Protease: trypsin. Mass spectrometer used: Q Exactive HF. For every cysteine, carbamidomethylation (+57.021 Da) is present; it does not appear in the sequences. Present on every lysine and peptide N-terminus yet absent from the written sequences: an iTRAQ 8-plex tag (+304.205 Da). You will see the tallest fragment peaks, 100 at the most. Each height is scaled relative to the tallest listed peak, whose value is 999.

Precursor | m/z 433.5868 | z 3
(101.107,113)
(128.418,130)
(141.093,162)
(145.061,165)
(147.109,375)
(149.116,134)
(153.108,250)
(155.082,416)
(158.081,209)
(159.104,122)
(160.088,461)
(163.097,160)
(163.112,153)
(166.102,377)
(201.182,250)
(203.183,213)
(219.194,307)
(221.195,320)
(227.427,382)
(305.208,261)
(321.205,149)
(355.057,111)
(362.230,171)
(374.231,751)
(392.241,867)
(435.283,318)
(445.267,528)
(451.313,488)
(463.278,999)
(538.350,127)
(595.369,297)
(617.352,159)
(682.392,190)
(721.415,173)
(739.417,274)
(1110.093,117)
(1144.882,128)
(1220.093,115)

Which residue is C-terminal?
That is lysine (K).

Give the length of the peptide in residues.
The peptide has 8 residues.

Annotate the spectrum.
mz,ion
145.061,int(GS)
155.082,int(PG)
305.208,tag ion
392.241,b1
435.283,a2
445.267,b2-H2O
451.313,y1
463.278,b2
538.350,y2
595.369,y3
617.352,b4
682.392,y4
721.415,y5-H2O
739.417,y5

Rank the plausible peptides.
1) SAPGSGSK (99%)